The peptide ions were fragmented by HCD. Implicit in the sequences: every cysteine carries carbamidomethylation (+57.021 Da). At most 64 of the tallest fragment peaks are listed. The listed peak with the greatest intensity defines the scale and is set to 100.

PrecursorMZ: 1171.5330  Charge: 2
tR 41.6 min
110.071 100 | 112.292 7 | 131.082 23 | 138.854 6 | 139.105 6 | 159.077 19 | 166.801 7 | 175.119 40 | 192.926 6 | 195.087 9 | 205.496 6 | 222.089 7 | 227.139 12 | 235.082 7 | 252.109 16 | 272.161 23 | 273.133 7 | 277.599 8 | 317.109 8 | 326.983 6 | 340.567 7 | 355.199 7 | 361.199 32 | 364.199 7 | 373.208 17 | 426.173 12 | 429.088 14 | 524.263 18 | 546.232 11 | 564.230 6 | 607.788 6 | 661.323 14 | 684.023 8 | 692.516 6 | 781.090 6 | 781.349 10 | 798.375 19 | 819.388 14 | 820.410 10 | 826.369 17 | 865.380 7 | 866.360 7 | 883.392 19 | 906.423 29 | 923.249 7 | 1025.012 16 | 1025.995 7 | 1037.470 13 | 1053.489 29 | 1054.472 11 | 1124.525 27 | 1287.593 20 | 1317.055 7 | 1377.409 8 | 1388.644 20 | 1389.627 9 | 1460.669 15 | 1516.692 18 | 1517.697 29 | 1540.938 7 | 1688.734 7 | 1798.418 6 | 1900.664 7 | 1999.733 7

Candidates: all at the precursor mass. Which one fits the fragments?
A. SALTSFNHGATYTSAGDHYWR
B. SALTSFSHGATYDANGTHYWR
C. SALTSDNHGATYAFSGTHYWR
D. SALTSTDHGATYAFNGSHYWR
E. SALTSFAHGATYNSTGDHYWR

C

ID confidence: confident
Peaks accounted for:
  110.07 imm H
  131.08 a2
  159.08 b2
  175.12 y1
  195.09 int(HG)
  252.11 int(NH)
  272.16 b3
  317.11 int(SDN)
  355.20 b4-H2O
  361.20 y2
  373.21 b4
  524.26 y3
  661.32 y4
  798.38 a8
  819.39 y6
  826.37 b8
  865.38 b9-H2O
  866.36 b9-NH3
  883.39 b9
  906.42 y7
  1037.47 b11-H2O
  1053.49 y8
  1124.53 y9
  1287.59 y10
  1388.64 y11
  1516.69 y13
  1517.70 y13 M+1